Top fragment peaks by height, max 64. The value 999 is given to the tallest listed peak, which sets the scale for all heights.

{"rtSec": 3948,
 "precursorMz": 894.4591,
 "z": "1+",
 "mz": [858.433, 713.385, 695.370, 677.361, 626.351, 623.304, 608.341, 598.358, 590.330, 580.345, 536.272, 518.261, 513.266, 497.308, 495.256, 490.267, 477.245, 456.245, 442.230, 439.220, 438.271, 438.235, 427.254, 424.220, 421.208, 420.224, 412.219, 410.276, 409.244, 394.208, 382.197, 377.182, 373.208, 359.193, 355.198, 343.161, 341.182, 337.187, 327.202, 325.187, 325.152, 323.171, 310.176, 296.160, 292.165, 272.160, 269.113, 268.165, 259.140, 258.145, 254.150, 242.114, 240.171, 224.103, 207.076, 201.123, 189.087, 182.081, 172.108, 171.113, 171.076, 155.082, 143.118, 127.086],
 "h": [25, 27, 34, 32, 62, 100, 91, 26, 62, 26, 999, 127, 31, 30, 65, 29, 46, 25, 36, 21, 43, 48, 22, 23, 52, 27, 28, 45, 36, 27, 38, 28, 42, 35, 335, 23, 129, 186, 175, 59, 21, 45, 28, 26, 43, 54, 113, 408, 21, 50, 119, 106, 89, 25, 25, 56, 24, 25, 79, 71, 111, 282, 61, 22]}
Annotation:
127.086  internal-PG-CO
143.118  a2
155.082  internal-PG
171.076  internal-TS-H2O
171.113  b2
182.081  y1
189.087  internal-TS
201.123  internal-LS
224.103  internal-SPG-H2O
242.114  internal-SPG
258.145  internal-GLS
268.165  internal-PGL
269.113  y2
272.160  b3
341.182  b4-H2O
343.161  internal-TSPG
355.198  internal-SPGL
359.193  b4
382.197  y3
421.208  y4-H2O
438.235  b5-H2O
439.220  y4
456.245  b5
495.256  b6-H2O
513.266  b6
518.261  y5-H2O
536.272  y5
598.358  a7
608.341  b7-H2O
623.304  y6
626.351  b7
695.370  b8-H2O
713.385  b8
Plausible peptides: {"GLTSPGLSY": "99%"}
Calculated mass: 893.4494 Da
Precursor mass error: +2.7 ppm
Intensity explained: 71%
Cleavages seen: 7 of 8
Source protein: Keratin, type II cytoskeletal 8 (KRT8, P05787)
Order not shown by the fragments: G1-L2

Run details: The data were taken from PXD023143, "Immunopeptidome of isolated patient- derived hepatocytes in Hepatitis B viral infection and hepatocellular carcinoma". Material from Homo sapiens was analysed. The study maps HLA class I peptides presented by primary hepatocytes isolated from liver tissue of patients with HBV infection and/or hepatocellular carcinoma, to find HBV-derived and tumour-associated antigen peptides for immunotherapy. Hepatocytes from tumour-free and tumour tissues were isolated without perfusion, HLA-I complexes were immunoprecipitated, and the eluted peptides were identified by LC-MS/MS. Recorded for this sample: extract: HLA-I bound peptides (immunoprecipitation). There was no protease digestion in this experiment. Instrument: Orbitrap Fusion Lumos, HCD.